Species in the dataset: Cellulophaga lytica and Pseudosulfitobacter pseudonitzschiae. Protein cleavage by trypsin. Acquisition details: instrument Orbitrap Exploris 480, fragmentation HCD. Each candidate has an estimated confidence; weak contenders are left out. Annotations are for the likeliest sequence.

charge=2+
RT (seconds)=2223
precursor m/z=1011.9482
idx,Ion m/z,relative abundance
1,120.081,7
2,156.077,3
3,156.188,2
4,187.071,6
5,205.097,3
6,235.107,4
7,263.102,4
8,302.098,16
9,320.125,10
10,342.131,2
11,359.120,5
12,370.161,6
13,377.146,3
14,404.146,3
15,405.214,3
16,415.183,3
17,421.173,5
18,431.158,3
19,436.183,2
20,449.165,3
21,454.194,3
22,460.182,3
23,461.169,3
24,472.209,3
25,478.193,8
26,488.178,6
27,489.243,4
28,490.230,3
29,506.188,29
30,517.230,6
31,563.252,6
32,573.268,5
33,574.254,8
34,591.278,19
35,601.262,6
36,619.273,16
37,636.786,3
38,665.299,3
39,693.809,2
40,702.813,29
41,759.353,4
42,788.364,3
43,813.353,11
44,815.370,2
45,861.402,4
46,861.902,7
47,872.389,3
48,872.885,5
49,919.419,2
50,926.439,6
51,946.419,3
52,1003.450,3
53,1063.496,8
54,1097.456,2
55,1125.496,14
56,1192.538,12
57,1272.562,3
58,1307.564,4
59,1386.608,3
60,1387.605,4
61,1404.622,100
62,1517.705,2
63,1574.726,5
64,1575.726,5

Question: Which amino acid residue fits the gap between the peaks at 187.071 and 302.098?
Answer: The gap comes to 115.027. The residue that fits is aspartate (D), residue mass 115.027.

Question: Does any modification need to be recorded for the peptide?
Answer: None.

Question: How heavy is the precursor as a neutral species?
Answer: 2021.882 Da, obtained as 2 × (m/z − 1.00728).

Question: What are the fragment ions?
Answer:
120.081 Imm-F
187.071 b2
205.097 int(FG)
235.107 int(DF-CO)
263.102 int(DF)
302.098 b3
320.125 int(DFG)
342.131 int(PDE)
377.146 y4-H2O
421.173 a4
431.158 b4-H2O
449.165 b4
478.193 a5
488.178 b5-H2O
506.188 b5
591.278 a6
601.262 b6-H2O
619.273 b6
693.809 y12-H2O++
702.813 y12++
759.353 y13++
813.353 y7
861.402 y15++
861.902 y15++ 13C
872.389 b15++
872.885 b15++ 13C
926.439 y8
1063.496 y9
1097.456 b10
1192.538 y10
1307.564 y11
1386.608 y12-H2O
1387.605 y12-H2O 13C
1404.622 y12
1517.705 y13
1574.726 y14
1575.726 y14 13C

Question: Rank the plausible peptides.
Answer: GEDFGIPDEHIRFDDFGG
Estimated confidence: 99%
Competing matches: none